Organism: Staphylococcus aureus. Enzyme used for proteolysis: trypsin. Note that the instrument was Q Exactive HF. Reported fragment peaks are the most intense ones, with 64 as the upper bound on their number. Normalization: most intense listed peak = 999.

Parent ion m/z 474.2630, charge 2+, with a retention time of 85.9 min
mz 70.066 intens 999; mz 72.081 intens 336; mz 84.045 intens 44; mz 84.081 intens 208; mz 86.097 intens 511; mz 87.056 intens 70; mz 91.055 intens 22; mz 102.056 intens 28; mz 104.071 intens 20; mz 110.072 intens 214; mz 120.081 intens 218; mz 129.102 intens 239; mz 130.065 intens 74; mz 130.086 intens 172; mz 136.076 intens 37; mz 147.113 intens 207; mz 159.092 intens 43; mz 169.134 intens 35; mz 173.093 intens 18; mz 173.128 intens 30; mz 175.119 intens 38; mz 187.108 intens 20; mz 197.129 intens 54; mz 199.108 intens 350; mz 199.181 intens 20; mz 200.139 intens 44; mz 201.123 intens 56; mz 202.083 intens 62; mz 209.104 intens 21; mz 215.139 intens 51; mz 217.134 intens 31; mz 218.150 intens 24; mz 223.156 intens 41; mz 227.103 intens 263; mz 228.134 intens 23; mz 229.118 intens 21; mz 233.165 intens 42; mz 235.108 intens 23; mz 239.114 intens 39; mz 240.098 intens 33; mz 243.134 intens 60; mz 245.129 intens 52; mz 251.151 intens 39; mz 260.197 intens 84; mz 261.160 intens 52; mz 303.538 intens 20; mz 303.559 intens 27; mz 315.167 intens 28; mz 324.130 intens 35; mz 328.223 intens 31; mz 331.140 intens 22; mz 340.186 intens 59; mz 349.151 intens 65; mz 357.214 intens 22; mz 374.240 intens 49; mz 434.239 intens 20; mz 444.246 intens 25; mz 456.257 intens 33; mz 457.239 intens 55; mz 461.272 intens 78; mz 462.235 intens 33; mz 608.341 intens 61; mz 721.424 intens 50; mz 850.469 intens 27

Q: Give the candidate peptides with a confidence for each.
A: PELFSNLK
Confidence: very high, 99%

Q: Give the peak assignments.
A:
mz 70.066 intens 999 imm(P); mz 72.081 intens 336 ?; mz 84.045 intens 44 imm(E-H2O); mz 84.081 intens 208 imm(K-NH3); mz 86.097 intens 511 imm(L/I); mz 87.056 intens 70 imm(N); mz 91.055 intens 22 ?; mz 102.056 intens 28 imm(E); mz 104.071 intens 20 ?; mz 110.072 intens 214 ?; mz 120.081 intens 218 imm(F); mz 129.102 intens 239 y(1)-H2O; mz 130.065 intens 74 ?; mz 130.086 intens 172 y(1)-NH3; mz 136.076 intens 37 ?; mz 147.113 intens 207 y(1); mz 159.092 intens 43 ?; mz 169.134 intens 35 ?; mz 173.093 intens 18 ?; mz 173.128 intens 30 ?; mz 175.119 intens 38 ?; mz 187.108 intens 20 ?; mz 197.129 intens 54 ?; mz 199.108 intens 350 a(2); mz 199.181 intens 20 ?; mz 200.139 intens 44 NL-CO internal; mz 201.123 intens 56 ?; mz 202.083 intens 62 SN internal; mz 209.104 intens 21 ?; mz 215.139 intens 51 EL-CO internal; mz 217.134 intens 31 ?; mz 218.150 intens 24 ?; mz 223.156 intens 41 ?; mz 227.103 intens 263 b(2); mz 228.134 intens 23 NL internal; mz 229.118 intens 21 ?; mz 233.165 intens 42 LF-CO internal; mz 235.108 intens 23 FS internal; mz 239.114 intens 39 ?; mz 240.098 intens 33 ?; mz 243.134 intens 60 EL internal; mz 245.129 intens 52 ?; mz 251.151 intens 39 ?; mz 260.197 intens 84 y(2); mz 261.160 intens 52 LF internal; mz 303.538 intens 20 ?; mz 303.559 intens 27 ?; mz 315.167 intens 28 SNL internal; mz 324.130 intens 35 ?; mz 328.223 intens 31 ?; mz 331.140 intens 22 FSN-H2O internal; mz 340.186 intens 59 b(3); mz 349.151 intens 65 FSN internal; mz 357.214 intens 22 y(3)-NH3; mz 374.240 intens 49 y(3); mz 434.239 intens 20 ?; mz 444.246 intens 25 y(4)-NH3; mz 456.257 intens 33 ?; mz 457.239 intens 55 ?; mz 461.272 intens 78 y(4); mz 462.235 intens 33 LFSN internal; mz 608.341 intens 61 y(5); mz 721.424 intens 50 y(6); mz 850.469 intens 27 y(7)

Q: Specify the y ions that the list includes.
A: y1, y2, y3, y4, y5, y6 and y7.

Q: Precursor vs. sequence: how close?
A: Calculation gives m/z 474.2635, hence an error of -1.0 ppm.

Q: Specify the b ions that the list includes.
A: b2 and b3.

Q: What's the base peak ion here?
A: The annotation at m/z 70.066 is imm(P), which stands for the immonium ion of proline.